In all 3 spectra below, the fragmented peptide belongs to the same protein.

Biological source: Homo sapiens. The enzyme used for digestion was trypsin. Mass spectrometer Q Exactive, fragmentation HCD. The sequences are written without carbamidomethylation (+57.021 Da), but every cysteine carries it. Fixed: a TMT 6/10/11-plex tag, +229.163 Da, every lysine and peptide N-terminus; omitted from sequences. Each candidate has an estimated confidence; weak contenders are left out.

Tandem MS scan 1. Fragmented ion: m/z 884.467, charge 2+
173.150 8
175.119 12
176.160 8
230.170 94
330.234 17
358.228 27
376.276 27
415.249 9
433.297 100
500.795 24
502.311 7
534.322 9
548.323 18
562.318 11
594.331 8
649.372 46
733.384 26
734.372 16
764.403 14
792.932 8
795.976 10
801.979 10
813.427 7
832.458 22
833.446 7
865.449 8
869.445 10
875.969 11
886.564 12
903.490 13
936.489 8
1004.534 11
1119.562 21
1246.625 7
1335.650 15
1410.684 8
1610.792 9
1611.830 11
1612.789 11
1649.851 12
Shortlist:
1) QGFGNVATN[Deamidated]TDGK	99%
Interpreted peaks: 376.276 -> y1, 433.297 -> y2, 548.323 -> y3, 649.372 -> y4, 764.403 -> y5, 865.449 -> y6, 936.489 -> y7, 358.228 -> b1, 415.249 -> b2, 562.318 -> b3, 733.384 -> b5, 832.458 -> b6, 903.490 -> b7, 1004.534 -> b8, 1119.562 -> b9, 1335.650 -> b11, 330.234 -> a1, 534.322 -> a3, 230.170 -> tag ion

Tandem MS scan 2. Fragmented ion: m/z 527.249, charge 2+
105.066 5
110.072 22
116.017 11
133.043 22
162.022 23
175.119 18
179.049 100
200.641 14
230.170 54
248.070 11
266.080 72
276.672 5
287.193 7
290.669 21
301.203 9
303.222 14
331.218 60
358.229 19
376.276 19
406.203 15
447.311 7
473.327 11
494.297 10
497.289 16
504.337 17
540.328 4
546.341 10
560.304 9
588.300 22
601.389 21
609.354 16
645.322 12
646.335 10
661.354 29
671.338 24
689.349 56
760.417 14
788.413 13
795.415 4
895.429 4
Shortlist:
1) TPCTVSC	98%
Interpreted peaks: 179.049 -> y1, 266.080 -> y2, 331.218 -> b1, 588.300 -> b3, 689.349 -> b4, 788.413 -> b5, 248.070 -> y2-H2O, 671.338 -> b4-H2O, 303.222 -> a1, 560.304 -> a3, 661.354 -> a4, 760.417 -> a5, 133.043 -> immonium C(cam), 230.170 -> tag ion

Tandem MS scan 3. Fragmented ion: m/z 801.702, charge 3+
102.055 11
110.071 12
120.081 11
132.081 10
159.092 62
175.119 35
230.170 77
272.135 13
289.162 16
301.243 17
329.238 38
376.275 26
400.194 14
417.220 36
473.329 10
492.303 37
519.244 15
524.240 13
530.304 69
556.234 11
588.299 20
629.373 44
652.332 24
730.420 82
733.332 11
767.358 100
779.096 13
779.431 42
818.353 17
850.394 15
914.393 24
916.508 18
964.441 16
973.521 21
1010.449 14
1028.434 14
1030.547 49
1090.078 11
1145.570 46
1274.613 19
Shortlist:
1) VYCDM[Oxidation]NTEN[Deamidated]GGWTVIQNR	99%
Interpreted peaks: 175.119 -> y1, 289.162 -> y2, 417.220 -> y3, 530.304 -> y4, 629.373 -> y5, 730.420 -> y6, 916.508 -> y7, 973.521 -> y8, 1030.547 -> y9, 1145.570 -> y10, 1274.613 -> y11, 329.238 -> b1, 492.303 -> b2, 652.332 -> b3, 767.358 -> b4, 914.393 -> b5, 1028.434 -> b6, 272.135 -> y2-NH3, 400.194 -> y3-NH3, 850.394 -> b5-CH4SO, 964.441 -> b6-CH4SO, 301.243 -> a1, 102.055 -> immonium E, 159.092 -> immonium W, 230.170 -> tag ion

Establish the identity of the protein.
Fibrinogen beta chain (FGB, P02675).

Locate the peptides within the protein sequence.
TPCTVSC (225-231), VYCDMNTENGGWTVIQNR (268-285), QGFGNVATNTDGK (301-313).

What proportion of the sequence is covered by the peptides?
38/491 residues (8%).